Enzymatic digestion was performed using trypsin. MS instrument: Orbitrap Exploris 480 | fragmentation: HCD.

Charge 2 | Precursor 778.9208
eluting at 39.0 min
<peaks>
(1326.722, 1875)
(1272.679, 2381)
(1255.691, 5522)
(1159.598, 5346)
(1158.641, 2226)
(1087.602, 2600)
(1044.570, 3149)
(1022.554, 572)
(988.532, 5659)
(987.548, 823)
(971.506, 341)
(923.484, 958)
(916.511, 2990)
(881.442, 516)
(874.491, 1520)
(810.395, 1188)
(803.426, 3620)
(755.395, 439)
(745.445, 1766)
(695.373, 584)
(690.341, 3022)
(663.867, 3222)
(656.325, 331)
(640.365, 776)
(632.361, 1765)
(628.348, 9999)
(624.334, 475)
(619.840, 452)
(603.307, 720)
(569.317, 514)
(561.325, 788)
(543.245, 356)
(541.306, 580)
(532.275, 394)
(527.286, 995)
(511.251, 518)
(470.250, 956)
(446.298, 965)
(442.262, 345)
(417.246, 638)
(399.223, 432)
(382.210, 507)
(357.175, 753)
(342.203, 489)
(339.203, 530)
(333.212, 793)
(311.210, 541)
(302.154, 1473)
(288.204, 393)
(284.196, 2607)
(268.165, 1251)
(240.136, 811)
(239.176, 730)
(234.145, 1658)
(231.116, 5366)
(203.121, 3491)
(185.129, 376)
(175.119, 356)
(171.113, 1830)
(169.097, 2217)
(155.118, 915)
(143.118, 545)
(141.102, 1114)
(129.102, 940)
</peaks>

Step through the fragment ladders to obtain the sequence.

For precursor m/z 778.9208 and charge 2+: neutral mass 1555.827 Da.

y series, C-terminal residue first, counted from water plus a proton (19.018):
y2 234.145: +215.127 = a gap that may be K + S (this step gives no order)
y3 333.212: +99.067 = V
y4 446.298: +113.086 = L/I
y5 561.325: +115.027 = D
y6 632.361: +71.036 = A
y7 745.445: +113.084 = L/I
y8 874.491: +129.046 = E
y9 988.532: +114.041 = N
y10 1087.602: +99.070 = V
y11 1158.641: +71.039 = A
y12 1255.691: +97.050 = P
y13 1326.722: +71.031 = A
From the end of the y ladder to the whole peptide (MH+): 230.11 = a gap that may be M + V (this step gives no order)

b ions read from the N-terminal end; the starting point is a proton (1.007):
b2 231.116: +230.109 = a gap that may be E + T, or M + V (this step gives no order)
b3 302.154: +71.038 = A
b? 569.317: +267.163 = a gap, left open

Sequence with mass gaps: [230.109 Da]APAVNELADLV[215.127 Da]. I and L are not distinguished.

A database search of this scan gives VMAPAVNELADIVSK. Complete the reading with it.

- VM: calculated 230.109, observed 230.109
- SK: calculated 215.127, observed 215.127
The peptide's calculated mass is 1555.828 Da.

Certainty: 99%
Explained peaks:
y1-H2O	129.10
int(AP-CO)	141.10
int(AP)	169.10
int(LA)	185.13
a2	203.12
b2	231.12
y2	234.15
int(APA)	240.14
int(PAV)	268.17
b3	302.15
y3	333.21
int(APAV)	339.20
int(NEL)	357.18
int(PAVN)	382.21
int(ADIV)	399.22
y4	446.30
int(PAVNE)	511.25
y5	561.33
b6	569.32
y12-NH3²⁺	619.84
int(PAVNEL)	624.33
y12²⁺	628.35
y6	632.36
y13²⁺	663.87
y7	745.45
y8	874.49
y9-NH3	971.51
y9	988.53
y10	1087.60
y11	1158.64
y12	1255.69
y13	1326.72
Another precursor seems to contribute: VAILDGAILSADEIR, 2+, precursor 778.44. Ions: b2 171.11, y1 175.12, b3 284.20, y2 288.20, y3 417.25, y4 532.28, y5 603.31, b7 640.37, y6 690.34, y7 803.43, y8 916.51, y9 987.55, y10 1044.57, y11 1159.60, y12 1272.68